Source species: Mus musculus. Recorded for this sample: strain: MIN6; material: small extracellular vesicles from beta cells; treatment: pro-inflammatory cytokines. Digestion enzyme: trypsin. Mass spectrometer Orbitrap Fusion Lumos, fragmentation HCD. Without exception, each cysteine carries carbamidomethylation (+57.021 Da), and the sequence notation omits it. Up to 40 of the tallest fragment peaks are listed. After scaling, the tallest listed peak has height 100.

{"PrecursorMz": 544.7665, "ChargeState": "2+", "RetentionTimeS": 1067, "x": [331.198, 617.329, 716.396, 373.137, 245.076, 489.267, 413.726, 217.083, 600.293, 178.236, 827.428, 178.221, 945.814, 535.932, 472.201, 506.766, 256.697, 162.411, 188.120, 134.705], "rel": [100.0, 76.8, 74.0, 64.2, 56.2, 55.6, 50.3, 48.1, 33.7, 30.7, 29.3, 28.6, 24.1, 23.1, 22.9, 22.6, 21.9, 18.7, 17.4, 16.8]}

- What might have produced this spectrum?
  DEQVQGTPSK (99%)

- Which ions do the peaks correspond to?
  331.198 -> y3, 489.267 -> y5, 617.329 -> y6, 716.396 -> y7, 245.076 -> b2, 373.137 -> b3, 472.201 -> b4, 600.293 -> y6-NH3, 827.428 -> y8-NH3, 413.726 -> y8-H2O(2+), 217.083 -> a2

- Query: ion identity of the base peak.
  The m/z 331.198 peak is y3, meaning the last 3 residues (PSK), charge 1+.

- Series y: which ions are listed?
  y3, y5, y6 and y7.